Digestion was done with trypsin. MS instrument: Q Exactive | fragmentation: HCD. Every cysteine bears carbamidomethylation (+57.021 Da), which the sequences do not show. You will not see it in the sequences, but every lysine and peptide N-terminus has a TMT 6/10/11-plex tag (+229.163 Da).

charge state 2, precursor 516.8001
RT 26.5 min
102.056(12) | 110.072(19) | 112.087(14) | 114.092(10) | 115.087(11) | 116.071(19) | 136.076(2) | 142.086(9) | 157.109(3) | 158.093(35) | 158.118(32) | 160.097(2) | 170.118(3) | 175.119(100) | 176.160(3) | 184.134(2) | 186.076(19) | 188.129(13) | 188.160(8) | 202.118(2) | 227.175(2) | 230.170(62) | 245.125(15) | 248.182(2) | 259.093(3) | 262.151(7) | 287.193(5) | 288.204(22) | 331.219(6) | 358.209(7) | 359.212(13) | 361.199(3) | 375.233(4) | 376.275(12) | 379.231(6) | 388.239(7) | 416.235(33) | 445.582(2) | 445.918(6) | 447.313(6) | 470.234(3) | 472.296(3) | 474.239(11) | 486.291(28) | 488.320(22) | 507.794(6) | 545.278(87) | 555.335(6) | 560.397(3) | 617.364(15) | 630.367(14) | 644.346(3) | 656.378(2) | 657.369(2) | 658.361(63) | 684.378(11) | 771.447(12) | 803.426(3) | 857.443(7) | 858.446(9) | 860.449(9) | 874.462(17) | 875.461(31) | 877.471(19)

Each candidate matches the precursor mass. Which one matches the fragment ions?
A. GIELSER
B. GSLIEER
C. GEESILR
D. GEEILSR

The answer is D.

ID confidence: high, 98%
Matched peaks:
y1 175.119
b3 545.278
b4 658.361
whole tag 230.170
y1-NH3 158.093
b2 416.235
y4 488.320
y2-NH3 245.125
y5 617.364
immonium R-NH3 112.087
a4 630.367
immonium E 102.056
b5 771.447
y3-NH3 358.209
y2 262.151
a2 388.239
prec-H2O 2+ 507.794
b1 287.193
y3 375.233
y1-H2O 157.109
internal EE 259.093
internal IL 227.175